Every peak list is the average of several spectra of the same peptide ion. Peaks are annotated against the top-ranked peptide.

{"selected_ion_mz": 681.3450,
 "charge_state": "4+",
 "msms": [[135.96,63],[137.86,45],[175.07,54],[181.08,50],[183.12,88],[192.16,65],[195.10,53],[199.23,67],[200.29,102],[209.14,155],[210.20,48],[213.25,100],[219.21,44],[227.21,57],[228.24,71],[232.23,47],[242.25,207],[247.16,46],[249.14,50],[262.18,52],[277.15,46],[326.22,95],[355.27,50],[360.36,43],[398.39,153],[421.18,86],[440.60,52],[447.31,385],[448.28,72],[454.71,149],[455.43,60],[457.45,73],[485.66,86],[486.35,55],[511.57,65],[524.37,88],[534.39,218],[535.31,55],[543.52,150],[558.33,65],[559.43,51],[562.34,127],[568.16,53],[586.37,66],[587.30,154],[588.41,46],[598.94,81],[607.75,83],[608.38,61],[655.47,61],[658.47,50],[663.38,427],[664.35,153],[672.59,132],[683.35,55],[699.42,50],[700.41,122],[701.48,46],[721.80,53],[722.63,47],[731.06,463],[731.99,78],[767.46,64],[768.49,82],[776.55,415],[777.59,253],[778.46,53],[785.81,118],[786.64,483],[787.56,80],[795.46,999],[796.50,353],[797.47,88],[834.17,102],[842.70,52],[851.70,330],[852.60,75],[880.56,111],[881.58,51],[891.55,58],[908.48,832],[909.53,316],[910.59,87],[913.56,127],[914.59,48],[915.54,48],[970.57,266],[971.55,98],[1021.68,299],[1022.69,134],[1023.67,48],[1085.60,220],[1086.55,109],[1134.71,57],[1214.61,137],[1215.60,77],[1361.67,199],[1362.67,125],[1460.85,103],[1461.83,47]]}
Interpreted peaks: 175.07 -> y1; 232.23 -> y2; 360.36 -> y3; 447.31 -> y4; 562.34 -> y5; 663.38 -> y6; 776.55 -> y7; 913.56 -> y8; 457.45 -> y8++; 970.57 -> y9; 1085.60 -> y10; 543.52 -> y10++; 1214.61 -> y11; 607.75 -> y11++; 1361.67 -> y12; 1460.85 -> y13; 731.06 -> y13++; 851.70 -> y15++; 768.49 -> y20+++; 209.14 -> b2; 421.18 -> b4; 534.39 -> b5; 795.46 -> b7; 398.39 -> b7++; 1134.71 -> b10; 891.55 -> b8-NH3; 880.56 -> a8; 454.71 -> b8++ or y12+++; 672.59 -> b12-H2O++ or y12-H2O++; 448.28 -> y4 isotope; 535.31 -> b5 isotope; 664.35 -> y6 isotope; 777.59 -> y7 isotope; 796.50 -> b7 isotope; 914.59 -> y8 isotope; 971.55 -> y9 isotope; 1086.55 -> y10 isotope; 1215.60 -> y11 isotope; 1362.67 -> y12 isotope; 1461.83 -> y13 isotope
Likeliest peptide: AHPDIFNILLQVFEDGHLTDSQGR
Chance of being right: 99%
Monoisotopic mass: 2721.3511 Da | Intensity explained: 55% | Bond coverage: 19 of 23 | Order taken from the database: A1-H2, P3-D4, F6-N7

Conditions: The origin of the sample is Zea mays. How were the ions fragmented? By HCD. MS2 resolution: low (0.5 m/z tolerance).